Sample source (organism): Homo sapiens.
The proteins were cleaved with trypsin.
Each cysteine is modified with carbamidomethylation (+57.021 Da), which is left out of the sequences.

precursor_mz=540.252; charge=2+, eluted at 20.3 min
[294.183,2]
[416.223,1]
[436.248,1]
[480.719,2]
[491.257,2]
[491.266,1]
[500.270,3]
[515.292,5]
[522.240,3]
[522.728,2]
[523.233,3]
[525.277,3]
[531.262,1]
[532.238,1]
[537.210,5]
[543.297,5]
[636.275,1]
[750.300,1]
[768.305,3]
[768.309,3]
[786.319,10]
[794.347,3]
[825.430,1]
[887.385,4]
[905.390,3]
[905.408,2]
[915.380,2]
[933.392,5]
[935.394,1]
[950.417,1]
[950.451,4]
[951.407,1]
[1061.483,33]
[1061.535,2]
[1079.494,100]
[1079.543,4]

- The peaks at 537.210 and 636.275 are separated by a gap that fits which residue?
  Subtraction gives 99.065, which matches the residue mass of valine (V) (99.068).

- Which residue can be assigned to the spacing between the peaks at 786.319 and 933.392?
  A residue mass of 147.068, that of phenylalanine (F), matches the observed gap of 147.073.

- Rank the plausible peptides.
  #1 ERGTVY[+79.9663]FK 99%

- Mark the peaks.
  294.18 is y2, 537.21 is y3, 636.28 is y4, 794.35 is y6, 950.45 is y7, 543.30 is b5, 786.32 is b6, 933.39 is b7, 525.28 is b5-H2O, 768.31 is b6-H2O, 915.38 is b7-H2O, 515.29 is a5, 905.39 is a7, 491.26 is parent-H3PO4^2, 1079.49 is parent

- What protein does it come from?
  Peptidyl-prolyl cis-trans isomerase FKBP4 (FKBP4, Q02790), residues 275 to 282.